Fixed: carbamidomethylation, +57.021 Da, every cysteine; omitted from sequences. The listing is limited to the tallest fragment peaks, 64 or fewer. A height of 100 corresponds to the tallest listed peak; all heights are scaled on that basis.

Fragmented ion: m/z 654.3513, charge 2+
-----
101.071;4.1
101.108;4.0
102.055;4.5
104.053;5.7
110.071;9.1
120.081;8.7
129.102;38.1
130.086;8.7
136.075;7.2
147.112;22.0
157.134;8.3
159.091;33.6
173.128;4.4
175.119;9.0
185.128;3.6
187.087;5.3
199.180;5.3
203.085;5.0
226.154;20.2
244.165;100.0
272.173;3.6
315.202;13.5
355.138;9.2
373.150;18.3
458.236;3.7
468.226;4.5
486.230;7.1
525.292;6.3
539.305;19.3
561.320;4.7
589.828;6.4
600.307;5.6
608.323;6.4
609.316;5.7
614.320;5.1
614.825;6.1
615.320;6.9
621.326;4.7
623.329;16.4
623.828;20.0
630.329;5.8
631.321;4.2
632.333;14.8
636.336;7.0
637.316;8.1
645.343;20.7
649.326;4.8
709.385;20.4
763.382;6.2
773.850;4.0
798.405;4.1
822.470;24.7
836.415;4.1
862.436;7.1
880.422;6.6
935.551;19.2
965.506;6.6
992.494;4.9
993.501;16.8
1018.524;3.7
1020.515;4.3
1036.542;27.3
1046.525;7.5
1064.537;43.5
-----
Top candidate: unknown
Precursor neutral mass: 1306.688 Da

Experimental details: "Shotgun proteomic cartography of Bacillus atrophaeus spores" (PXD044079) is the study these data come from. Species of origin: Bacillus atrophaeus ATCC 9372. Conditions of this sample: strain: ATCC 9372; material: spores; extract: SDS-PAGE single band, trypsin digest. The digesting enzyme was trypsin. The peptides were measured on Q Exactive HF.